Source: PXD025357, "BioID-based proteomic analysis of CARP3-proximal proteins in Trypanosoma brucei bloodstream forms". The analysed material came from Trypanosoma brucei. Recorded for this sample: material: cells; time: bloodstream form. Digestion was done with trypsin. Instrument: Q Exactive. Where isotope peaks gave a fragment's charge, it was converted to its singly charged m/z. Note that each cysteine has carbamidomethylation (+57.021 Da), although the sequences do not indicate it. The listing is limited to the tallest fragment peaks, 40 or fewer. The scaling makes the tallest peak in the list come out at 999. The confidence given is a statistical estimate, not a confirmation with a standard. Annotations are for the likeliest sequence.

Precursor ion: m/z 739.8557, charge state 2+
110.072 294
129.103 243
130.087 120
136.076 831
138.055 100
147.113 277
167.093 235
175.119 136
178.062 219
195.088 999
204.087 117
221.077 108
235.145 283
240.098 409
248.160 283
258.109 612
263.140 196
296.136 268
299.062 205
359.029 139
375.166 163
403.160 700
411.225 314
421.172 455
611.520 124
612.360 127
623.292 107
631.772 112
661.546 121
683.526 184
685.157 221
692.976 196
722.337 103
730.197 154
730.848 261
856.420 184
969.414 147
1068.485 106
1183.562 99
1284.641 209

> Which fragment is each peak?
147.11 y1, 248.16 y2, 411.23 y3, 856.42 y7, 1183.56 y10, 1284.64 y11, 195.09 b2, 296.14 b3, 623.29 b6, 969.41 b9, 1068.49 b10, 129.10 y1-H2O, 130.09 y1-NH3, 167.09 a2, 730.85 p-H2O 2+, 235.15 int VY-CO, 263.14 int VY, 110.07 imm H, 136.08 imm Y

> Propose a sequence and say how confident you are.
  GHTNNVSCVVYTK | 99%

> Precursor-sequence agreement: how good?
A theoretical m/z of 739.8565 puts the error at -1.0 ppm.

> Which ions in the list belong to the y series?
y1, y2, y3, y7, y10 and y11.

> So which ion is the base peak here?
At m/z 195.088 the ion is b2, which denotes the first 2 residues (GH), charge 1+.

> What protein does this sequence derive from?
Coatomer subunit alpha (Tb04.5D20.570, Q57UT0), residues 238 to 250.